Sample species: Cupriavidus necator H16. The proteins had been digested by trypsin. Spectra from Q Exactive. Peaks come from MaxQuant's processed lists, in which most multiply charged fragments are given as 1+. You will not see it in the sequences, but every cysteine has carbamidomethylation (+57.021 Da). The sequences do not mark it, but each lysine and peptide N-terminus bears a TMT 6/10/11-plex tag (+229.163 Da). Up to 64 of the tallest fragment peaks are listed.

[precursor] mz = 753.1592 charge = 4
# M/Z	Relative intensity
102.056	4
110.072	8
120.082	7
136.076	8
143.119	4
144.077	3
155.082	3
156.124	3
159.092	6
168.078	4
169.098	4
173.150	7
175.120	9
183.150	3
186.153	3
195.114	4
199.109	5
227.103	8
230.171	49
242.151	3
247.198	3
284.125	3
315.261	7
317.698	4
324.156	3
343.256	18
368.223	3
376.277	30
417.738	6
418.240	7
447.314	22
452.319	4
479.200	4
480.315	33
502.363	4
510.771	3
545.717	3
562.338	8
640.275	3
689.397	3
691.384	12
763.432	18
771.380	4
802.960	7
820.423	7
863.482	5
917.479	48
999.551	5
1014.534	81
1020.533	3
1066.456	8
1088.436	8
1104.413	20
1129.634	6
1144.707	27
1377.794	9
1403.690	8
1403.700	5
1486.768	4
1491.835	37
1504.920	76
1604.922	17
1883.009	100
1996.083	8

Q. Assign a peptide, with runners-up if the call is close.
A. IHPGEAADKNLYDLPPEEDAK - 99%

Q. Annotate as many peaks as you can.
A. 376.28 y_1, 447.31 y_2, 562.34 y_3, 691.38 y_4, 820.42 y_5, 917.48 y_6, 1014.53 y_7, 343.26 b_1, 480.32 b_2, 317.70 b_4^2+, 763.43 b_5, 417.74 b_6^2+, 1020.53 b_8, 510.77 b_8^2+, 1377.79 b_9, 689.40 b_9^2+, 1491.84 b_10, 1604.92 b_11, 802.96 b_11^2+, 1883.01 b_13, 1996.08 b_14, 315.26 a_1, 452.32 a_2, 155.08 internal PG, 195.11 internal PP, 199.11 internal PE-28, 227.10 internal PE, 284.13 internal PGE, 324.16 internal PPE, 102.06 immonium E, 110.07 immonium H, 136.08 immonium Y, 230.17 cleaved tag